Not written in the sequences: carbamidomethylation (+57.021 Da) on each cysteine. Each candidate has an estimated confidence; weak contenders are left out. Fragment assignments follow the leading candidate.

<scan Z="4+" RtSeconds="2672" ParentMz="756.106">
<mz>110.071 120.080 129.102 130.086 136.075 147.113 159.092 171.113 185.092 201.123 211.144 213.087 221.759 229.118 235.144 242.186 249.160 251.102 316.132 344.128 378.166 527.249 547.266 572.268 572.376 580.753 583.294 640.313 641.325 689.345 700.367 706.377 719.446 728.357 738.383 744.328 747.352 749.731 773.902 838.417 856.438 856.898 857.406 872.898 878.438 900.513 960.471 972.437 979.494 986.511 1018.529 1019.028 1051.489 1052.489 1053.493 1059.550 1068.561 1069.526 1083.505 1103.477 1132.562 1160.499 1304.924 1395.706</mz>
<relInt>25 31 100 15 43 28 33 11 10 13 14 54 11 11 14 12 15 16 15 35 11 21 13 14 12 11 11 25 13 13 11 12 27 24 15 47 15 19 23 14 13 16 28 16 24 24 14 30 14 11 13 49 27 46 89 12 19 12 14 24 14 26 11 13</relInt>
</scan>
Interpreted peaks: 110.071: immonium H; 120.080: immonium F; 159.092: immonium W; 572.268: b5; 580.753: y10^2; 640.313: b11^2; 700.367: a7; 728.357: b7; 738.383: b13^2; 744.328: y6; 773.902: b14^2; 838.417: b15^2; 857.406: y7; 972.437: y8; 1103.477: y9; 1132.562: b10; 1160.499: y10
Proposed sequence: KAQEDGVKFEFPVAEWGMDLSSEHER (99%)
Mods: none
Calculated mass: 3020.3974 Da
Share of listed intensity explained: 28%
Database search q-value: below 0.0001
From protein: Asparagine--tRNA ligase (asnS, A0A2M8TUD0)
Position in protein: 399-424
Observed mass: 3020.395 Da
Order not shown by the fragments: K1-D5, G6-V7, K8-E10, P12-V13, S21-R26

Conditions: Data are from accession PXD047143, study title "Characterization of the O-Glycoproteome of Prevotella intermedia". Organism of origin: Prevotella intermedia ATCC 25611 = DSM 20706. Recorded for this sample: strain: ATCC 25611. Enzyme: trypsin. Data were collected on Orbitrap Fusion Lumos.